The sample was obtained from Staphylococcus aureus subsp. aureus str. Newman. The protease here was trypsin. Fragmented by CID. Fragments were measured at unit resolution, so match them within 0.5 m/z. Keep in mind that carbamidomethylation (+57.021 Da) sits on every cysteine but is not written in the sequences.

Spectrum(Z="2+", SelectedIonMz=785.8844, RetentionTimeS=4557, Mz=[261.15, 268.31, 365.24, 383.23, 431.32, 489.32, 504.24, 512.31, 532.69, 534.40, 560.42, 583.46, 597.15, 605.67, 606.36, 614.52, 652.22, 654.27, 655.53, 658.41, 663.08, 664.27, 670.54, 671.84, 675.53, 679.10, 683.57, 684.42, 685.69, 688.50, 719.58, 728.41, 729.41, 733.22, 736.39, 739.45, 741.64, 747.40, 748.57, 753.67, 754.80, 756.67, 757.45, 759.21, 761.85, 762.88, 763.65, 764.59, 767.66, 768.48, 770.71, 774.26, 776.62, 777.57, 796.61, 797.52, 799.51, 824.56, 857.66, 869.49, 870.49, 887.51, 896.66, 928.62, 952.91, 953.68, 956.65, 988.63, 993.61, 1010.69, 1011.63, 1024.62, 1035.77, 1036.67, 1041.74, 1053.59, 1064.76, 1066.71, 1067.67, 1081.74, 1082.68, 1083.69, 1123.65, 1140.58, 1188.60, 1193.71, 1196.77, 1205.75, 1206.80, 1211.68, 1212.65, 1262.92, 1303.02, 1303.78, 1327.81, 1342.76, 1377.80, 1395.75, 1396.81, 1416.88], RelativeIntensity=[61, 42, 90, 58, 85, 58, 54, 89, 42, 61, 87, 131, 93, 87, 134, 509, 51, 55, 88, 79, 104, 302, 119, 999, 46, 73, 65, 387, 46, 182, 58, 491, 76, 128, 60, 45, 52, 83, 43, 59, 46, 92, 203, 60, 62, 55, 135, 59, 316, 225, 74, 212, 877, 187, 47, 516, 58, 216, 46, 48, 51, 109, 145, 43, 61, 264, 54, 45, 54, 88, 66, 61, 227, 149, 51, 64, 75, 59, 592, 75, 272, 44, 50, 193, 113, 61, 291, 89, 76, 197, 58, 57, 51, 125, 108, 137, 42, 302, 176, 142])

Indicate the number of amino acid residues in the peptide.
Its length is 12 residues.

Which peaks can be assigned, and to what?
268.31 y2; 431.32 y3; 489.32 b4; 560.42 y4; 606.36 y9 2+; 663.08 y10-H2O 2+; 670.54 y5-H2O; 671.84 y10 2+; 688.50 y5; 728.41 y11 2+; 747.40 b6; 748.57 b6 isotope; 776.62 parent-H2O 2+; 824.56 y6; 953.68 y7; 993.61 b8-H2O; 1082.68 y8; 1083.69 y8 isotope; 1140.58 b9; 1193.71 y9-H2O; 1211.68 y9; 1212.65 y9 isotope; 1303.78 b10; 1342.76 y10; 1416.88 b11

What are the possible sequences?
DIMEEEK[+8.0142]QEYLK[+8.0142], probability 99%

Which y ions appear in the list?
y2, y3, y4, y5, y6, y7, y8, y9, y10 and y11.

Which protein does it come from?
Dephospho-CoA kinase (coaE, P63830), residues 94 to 105.

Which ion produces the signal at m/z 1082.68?
The ion y8 gives the peak at m/z 1082.68; it corresponds to the last 8 residues (EEKQEYLK), charge 1+.